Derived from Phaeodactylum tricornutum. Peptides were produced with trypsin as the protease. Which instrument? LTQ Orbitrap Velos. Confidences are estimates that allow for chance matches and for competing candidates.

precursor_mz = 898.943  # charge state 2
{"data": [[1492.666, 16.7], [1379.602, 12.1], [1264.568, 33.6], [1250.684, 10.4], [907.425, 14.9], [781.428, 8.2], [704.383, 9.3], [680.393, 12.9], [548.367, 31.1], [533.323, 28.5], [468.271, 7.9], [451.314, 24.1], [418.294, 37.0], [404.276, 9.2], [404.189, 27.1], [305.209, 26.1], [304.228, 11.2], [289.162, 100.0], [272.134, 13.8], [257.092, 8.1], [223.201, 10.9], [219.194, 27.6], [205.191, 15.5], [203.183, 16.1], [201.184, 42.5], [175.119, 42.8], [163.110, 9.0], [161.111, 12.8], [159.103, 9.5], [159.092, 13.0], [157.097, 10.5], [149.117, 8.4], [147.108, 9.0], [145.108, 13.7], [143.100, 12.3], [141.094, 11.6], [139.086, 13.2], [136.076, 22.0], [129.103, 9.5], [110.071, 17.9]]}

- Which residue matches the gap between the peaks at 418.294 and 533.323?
  The observed gap, 115.029, agrees with the residue mass of aspartate (D), 115.027.

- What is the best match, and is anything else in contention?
  1. [iTRAQ8plex]-LDGNWGALFDDNR - 99%

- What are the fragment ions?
  175.119 y1
289.162 y2
404.189 y3
907.425 y8
1264.568 y11
1379.602 y12
418.294 b1
533.323 b2
704.383 b4
272.134 y2-NH3
159.092 Imm-W

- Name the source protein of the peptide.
  Uncharacterized protein (PTTT1_LOCUS12005, A0A8J9S2W7), residues 209 to 221.

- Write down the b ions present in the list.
  b1, b2 and b4.